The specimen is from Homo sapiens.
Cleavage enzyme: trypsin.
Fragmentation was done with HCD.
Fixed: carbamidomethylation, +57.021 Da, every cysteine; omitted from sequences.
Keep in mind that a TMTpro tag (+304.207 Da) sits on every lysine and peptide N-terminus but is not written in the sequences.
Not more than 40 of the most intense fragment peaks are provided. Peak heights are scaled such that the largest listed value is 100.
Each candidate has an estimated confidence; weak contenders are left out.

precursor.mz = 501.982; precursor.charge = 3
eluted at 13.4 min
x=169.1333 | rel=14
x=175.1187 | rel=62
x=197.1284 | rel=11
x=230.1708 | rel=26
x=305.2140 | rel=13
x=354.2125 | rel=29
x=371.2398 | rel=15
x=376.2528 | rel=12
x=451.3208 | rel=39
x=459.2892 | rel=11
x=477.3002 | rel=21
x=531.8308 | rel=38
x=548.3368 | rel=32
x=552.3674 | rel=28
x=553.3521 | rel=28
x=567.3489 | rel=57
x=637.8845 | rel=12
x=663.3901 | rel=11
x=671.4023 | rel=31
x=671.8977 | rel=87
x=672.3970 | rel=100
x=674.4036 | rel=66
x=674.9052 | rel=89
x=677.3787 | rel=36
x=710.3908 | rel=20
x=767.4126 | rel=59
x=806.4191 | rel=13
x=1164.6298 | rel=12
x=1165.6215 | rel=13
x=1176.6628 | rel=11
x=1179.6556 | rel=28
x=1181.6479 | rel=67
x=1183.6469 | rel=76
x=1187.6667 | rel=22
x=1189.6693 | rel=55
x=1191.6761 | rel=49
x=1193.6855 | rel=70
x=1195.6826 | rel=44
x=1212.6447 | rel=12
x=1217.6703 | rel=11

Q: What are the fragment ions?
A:
175.12,y1 +R
371.24,y3 +PV
710.39,y8
767.41,y9 +G
531.83,b6++
567.35,b7++ +A
354.21,y3-NH3
305.21,intact tag

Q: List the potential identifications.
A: KGPGGGAPVR
Confidence: 0.99

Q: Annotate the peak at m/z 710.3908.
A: The ion observed at m/z 710.3908 is y8. It represents the last 8 residues (PGGGAPVR), charge 1+.